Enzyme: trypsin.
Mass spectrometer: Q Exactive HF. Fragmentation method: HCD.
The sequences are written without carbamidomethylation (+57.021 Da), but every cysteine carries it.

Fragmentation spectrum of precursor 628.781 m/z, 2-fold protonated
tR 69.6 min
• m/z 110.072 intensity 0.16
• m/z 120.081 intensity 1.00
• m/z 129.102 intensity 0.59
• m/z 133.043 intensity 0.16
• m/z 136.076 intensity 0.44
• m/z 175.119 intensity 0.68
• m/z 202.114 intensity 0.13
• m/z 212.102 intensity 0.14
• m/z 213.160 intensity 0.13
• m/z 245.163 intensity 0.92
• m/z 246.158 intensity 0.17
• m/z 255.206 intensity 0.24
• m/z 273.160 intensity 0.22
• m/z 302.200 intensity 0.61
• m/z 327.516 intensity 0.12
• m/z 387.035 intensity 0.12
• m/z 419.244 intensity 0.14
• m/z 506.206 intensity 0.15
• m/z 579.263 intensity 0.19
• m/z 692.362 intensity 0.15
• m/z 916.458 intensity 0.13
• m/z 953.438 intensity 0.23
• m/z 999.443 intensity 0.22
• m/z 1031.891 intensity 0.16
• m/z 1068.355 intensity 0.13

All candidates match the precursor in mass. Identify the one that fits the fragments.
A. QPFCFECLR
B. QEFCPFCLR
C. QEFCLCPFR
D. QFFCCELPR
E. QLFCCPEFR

C
The number of matched b and y ions is 1 for A, 3 for B, 5 for C, 1 for D and 1 for E.

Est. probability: 0.99
Matched peaks:
ion	m/z
imm(F)	120.081
imm(C(cam))	133.043
y1	175.119
y3	419.244
y4	579.263
y5	692.362
y7	999.443